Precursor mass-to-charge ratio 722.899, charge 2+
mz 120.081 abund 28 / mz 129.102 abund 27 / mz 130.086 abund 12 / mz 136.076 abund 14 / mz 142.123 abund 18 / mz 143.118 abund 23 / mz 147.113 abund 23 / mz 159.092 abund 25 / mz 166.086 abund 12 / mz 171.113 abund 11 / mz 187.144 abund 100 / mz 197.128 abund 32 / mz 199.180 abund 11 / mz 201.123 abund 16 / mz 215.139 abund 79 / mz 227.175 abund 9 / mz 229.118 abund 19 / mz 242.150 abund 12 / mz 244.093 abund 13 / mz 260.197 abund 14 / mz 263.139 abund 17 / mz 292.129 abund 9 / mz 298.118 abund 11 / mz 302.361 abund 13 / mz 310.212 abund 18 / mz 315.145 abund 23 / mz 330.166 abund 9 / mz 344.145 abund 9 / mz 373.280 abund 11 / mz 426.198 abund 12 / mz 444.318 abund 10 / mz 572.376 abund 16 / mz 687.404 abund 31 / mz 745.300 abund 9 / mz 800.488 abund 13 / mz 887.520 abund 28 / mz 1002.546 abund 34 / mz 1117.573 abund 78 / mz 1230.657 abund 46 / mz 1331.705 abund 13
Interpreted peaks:
y1-H2O	129.102
y1-NH3	130.086
y1	147.113
a2	187.144
b2-H2O	197.128
int. LL-CO	199.180
int. SI	201.123
b2	215.139
int. LL	227.175
int. ID	229.118
int. DQ	244.093
y2	260.197
b3-H2O	310.212
int. TID	330.166
int. IDD	344.145
y3	373.280
y4	444.318
y5	572.376
y6	687.404
y7	800.488
y8	887.520
y9	1002.546
y10	1117.573
y11	1230.657
y12	1331.705
Possible identities: {"ITIDDSIDQALLK": 0.99}
Modifications: none
Backbone bonds with an ion: 12 of 12
Neutral mass: 1443.783 Da
Stretches of unproven order: none

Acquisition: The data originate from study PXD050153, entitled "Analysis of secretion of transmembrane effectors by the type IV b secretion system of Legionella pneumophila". Taxonomy: Legionella pneumophila. Protease for the digest: trypsin. Setup: Q Exactive, HCD.